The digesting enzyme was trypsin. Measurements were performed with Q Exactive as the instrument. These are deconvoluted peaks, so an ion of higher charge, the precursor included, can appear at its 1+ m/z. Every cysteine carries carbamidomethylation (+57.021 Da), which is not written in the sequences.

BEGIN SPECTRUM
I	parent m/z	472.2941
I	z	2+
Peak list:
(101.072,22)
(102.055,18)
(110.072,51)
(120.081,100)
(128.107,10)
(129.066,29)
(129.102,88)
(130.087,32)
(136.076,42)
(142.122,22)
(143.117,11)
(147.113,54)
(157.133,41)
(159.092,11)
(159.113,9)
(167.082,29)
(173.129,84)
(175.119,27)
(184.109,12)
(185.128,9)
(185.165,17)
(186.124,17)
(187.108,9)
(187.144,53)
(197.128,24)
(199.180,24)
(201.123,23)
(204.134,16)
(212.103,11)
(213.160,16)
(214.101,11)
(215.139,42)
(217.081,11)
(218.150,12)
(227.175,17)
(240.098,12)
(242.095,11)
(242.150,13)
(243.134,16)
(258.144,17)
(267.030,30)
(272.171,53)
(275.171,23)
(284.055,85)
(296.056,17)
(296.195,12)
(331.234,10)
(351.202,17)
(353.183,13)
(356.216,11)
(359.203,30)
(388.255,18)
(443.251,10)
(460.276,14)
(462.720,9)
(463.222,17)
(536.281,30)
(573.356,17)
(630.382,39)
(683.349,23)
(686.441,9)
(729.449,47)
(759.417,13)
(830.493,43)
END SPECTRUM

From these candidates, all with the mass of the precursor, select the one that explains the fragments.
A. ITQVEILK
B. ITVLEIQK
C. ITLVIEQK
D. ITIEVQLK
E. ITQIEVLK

The answer is B, ITVLEIQK.

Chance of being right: 0.99
Marked peaks: 101.072 (Imm-Q); 102.055 (Imm-E); 129.102 (y1-H2O); 130.087 (y1-NH3); 147.113 (y1); 187.144 (a2); 197.128 (b2-H2O); 215.139 (b2); 258.144 (y2-NH3); 275.171 (y2); 296.195 (b3-H2O); 356.216 (int. LEI); 388.255 (y3); 443.251 (int. TVLE); 630.382 (y5); 729.449 (y6); 830.493 (y7)